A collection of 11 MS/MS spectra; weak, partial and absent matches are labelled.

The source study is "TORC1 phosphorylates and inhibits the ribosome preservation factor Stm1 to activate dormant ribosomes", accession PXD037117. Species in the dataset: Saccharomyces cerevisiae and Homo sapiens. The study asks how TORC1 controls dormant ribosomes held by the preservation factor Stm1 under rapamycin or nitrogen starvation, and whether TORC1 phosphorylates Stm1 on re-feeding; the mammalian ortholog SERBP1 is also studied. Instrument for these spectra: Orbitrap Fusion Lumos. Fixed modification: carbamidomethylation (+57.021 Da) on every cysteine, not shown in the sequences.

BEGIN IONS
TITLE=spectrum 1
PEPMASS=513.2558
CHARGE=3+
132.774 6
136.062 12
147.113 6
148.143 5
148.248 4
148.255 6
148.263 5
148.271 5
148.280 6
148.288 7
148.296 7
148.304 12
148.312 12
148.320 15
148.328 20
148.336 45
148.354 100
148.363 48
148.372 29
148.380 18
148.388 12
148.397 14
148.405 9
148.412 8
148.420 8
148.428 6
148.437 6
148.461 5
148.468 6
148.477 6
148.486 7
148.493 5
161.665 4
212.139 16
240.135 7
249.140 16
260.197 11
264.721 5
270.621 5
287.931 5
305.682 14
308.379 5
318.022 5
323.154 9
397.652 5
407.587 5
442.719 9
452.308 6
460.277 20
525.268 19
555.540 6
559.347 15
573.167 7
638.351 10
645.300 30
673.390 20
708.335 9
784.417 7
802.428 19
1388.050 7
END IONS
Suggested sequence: KTES[Phospho]PLENVAELK
Estimated confidence: 85%
Other contenders: KT[Phospho]ESPLENVAELK (prob. 15%)
The site of the modification is ambiguous.
Intensity explained: 19%
Ion assignments for the first candidate:
mz,ion
147.113,y1
212.139,b2-H2O
260.197,y2
460.277,y4
525.268,b5-H3PO4
559.347,y5
638.351,b6-H3PO4
673.390,y6
784.417,y7-H2O
802.428,y7

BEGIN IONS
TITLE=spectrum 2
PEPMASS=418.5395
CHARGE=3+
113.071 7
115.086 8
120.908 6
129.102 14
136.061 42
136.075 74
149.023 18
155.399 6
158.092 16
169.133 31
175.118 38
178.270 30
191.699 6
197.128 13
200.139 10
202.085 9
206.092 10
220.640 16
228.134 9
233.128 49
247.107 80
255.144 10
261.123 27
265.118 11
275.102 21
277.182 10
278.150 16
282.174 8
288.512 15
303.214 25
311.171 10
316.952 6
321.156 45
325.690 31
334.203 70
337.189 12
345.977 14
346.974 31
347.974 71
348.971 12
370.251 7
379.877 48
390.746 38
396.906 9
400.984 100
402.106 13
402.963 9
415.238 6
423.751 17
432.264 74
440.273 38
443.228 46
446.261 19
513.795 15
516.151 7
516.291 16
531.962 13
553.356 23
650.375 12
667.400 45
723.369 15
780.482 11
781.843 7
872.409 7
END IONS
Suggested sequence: EYT[Phospho]INLHKR
Estimated confidence: 99%
Intensity explained: 37%
Ion assignments:
mz,ion
136.075,immonium Y
158.092,y1-NH3
175.118,y1
220.640,y3++
265.118,a2
275.102,b2-H2O
277.182,y4++
303.214,y2
325.690,y5-NH3++
334.203,y5++
390.746,y6++
432.264,y7-H3PO4++
440.273,y3
513.795,y8-H3PO4++
553.356,y4
650.375,y5-NH3
667.400,y5
780.482,y6

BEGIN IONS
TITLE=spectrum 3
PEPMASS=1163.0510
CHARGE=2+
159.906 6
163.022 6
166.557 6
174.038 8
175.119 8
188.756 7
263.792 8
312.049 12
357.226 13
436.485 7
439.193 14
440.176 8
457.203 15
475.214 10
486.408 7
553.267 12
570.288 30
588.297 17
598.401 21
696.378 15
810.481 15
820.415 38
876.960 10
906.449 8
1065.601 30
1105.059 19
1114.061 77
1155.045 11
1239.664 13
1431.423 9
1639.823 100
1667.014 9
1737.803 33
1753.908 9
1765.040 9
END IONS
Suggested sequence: no confident match

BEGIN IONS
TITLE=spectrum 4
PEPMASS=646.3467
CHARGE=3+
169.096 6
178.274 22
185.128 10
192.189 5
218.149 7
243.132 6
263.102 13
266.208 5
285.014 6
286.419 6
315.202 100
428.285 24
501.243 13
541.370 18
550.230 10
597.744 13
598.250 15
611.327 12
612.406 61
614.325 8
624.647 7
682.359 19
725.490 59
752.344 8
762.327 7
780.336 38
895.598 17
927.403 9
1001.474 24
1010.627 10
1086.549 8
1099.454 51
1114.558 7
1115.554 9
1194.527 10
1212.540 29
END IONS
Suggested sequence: LRANS[Phospho]SAFDGLLALIPAK
Estimated confidence: 75%
Other contenders: LRANSS[Phospho]AFDGLLALIPAK (prob. 25%)
The site of the modification is ambiguous.
Ion assignments for the first candidate:
mz,ion
169.096,PA internal
185.128,LA internal
218.149,y2
263.102,FD internal
315.202,y3
428.285,y4
501.243,b10-H3PO4++
541.370,y5
550.230,b10++
611.327,b6-H3PO4
612.406,y6
614.325,b12-H3PO4++
682.359,b7-H3PO4
725.490,y7
752.344,a7
762.327,b7-H2O
780.336,b7
895.598,y9
927.403,b8
1001.474,b10-H3PO4
1010.627,y10
1099.454,b10
1114.558,b11-H3PO4
1115.554,b11-H3PO4 isotope
1194.527,b11-H2O
1212.540,b11

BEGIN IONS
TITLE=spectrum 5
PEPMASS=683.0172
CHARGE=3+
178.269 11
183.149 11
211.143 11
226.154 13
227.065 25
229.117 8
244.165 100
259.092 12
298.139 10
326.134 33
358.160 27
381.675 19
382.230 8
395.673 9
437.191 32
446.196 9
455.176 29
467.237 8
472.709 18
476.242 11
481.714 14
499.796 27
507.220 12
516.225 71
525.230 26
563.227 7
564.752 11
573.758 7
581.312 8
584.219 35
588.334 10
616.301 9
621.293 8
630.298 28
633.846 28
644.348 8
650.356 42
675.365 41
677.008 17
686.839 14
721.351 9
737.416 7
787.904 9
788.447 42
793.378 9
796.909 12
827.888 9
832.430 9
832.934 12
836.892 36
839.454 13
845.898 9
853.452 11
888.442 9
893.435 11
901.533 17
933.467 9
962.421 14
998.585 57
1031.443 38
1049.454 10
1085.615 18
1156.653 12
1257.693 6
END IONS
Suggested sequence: RRS[Phospho]FYTASPLLSSGSIPK
Estimated confidence: 95%
Intensity explained: 71%
Ion assignments:
mz,ion
183.149,PL-CO internal
211.143,PL internal
226.154,y2-H2O
244.165,y2
382.230,b3-H3PO4
395.673,b5++
437.191,b6-H2O++
446.196,b6++
472.709,b7-H2O++
476.242,b8-H3PO4++
481.714,b7++
499.796,y10++
516.225,b8-H2O++
525.230,b8++
564.752,b9-H2O++
573.758,b9++
581.312,b10-H3PO4++
588.334,y6
621.293,b10-H2O++
630.298,b10++
650.356,prec-H3PO4+++
675.365,y7
677.008,prec-H2O+++
686.839,b11++
721.351,b12-H2O++
788.447,y8
793.378,b14-H2O++
796.909,b15-H3PO4++
836.892,b15-H2O++
845.898,b15++
853.452,b16-H3PO4++
893.435,b16-H2O++
901.533,y9
962.421,b7
998.585,y10
1031.443,b8-H2O
1049.454,b8
1085.615,y11
1156.653,y12
1257.693,y13

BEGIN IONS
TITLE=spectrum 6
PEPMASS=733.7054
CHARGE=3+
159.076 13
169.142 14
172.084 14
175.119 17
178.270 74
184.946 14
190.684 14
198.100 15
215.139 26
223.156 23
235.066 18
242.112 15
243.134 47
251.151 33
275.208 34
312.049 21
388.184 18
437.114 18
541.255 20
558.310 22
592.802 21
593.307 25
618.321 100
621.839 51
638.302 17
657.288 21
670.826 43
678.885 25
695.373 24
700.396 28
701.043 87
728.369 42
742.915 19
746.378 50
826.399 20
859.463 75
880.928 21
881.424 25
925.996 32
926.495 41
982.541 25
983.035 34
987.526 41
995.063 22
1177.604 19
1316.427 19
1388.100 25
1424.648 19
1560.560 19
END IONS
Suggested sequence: unidentified

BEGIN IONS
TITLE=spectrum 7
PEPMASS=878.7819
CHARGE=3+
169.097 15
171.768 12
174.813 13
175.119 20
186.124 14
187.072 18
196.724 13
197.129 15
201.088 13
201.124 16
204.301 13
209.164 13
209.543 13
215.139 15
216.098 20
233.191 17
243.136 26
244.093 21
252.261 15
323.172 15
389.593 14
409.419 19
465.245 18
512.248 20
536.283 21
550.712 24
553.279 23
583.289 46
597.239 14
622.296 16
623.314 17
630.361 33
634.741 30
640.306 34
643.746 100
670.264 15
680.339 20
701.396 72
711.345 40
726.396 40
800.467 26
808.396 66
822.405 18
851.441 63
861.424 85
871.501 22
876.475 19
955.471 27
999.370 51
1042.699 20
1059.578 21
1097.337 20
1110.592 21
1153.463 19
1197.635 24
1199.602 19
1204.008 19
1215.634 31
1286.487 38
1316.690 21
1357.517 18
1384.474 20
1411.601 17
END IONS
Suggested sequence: not identified

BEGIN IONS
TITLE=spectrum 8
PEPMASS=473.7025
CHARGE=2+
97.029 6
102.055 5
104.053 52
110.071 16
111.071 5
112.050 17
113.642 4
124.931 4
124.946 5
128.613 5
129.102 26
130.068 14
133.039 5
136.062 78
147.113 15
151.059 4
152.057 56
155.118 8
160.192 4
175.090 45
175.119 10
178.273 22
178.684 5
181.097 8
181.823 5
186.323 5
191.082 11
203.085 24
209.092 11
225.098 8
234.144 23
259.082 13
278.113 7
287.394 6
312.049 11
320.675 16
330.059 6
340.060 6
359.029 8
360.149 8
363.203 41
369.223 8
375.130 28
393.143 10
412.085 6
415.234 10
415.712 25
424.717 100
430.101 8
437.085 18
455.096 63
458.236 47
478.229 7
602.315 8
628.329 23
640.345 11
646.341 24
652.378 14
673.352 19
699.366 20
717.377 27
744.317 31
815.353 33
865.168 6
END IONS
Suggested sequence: unassigned

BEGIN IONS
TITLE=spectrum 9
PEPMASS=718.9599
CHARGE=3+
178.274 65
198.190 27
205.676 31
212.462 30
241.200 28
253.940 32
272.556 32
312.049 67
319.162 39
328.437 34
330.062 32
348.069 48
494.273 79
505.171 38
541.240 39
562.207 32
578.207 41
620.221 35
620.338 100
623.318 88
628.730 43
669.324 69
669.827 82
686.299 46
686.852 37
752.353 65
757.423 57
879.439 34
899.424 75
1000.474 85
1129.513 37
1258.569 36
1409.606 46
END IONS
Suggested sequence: not identified

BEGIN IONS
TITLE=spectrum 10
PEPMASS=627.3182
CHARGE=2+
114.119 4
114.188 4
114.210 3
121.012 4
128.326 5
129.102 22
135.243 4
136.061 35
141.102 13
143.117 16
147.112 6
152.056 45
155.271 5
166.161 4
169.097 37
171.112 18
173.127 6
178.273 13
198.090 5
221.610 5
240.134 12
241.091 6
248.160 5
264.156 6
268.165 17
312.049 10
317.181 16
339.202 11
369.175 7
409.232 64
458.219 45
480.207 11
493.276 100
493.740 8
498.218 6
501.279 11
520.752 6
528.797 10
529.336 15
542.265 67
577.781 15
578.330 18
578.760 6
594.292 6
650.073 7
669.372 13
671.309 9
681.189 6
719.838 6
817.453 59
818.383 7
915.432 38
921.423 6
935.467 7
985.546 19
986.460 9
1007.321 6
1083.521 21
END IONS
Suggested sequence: VAPAPFGAKS[Phospho]TK
Estimated confidence: 85%
Other contenders: VAPAPFGAKST[Phospho]K (prob. 15%)
The site of the modification is ambiguous.
Intensity explained: 71%
Ion assignments for the first candidate:
mz,ion
129.102,y1-H2O
141.102,AP-CO internal
143.117,a2
147.112,y1
169.097,AP internal
171.112,b2
240.134,APA internal
248.160,y2
268.165,b3
317.181,y3-H3PO4
339.202,b4
409.232,y8-H3PO4++
458.219,y8++
493.276,y10-H3PO4++
493.740,y9++
501.279,PFGAK internal
528.797,y11-H3PO4++
542.265,y10++
577.781,y11++
578.330,prec-H3PO4++
671.309,y6
817.453,y8-H3PO4
818.383,y7
915.432,y8
985.546,y10-H3PO4
986.460,y9
1083.521,y10

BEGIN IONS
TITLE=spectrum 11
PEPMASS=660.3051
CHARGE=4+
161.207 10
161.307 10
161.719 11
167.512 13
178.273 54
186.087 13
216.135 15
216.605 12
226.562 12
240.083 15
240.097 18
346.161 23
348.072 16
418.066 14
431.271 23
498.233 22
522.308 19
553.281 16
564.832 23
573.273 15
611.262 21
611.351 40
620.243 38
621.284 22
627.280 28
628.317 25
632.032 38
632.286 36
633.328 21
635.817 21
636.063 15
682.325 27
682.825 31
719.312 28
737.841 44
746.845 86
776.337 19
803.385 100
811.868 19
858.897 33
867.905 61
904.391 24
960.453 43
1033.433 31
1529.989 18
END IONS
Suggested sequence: unknown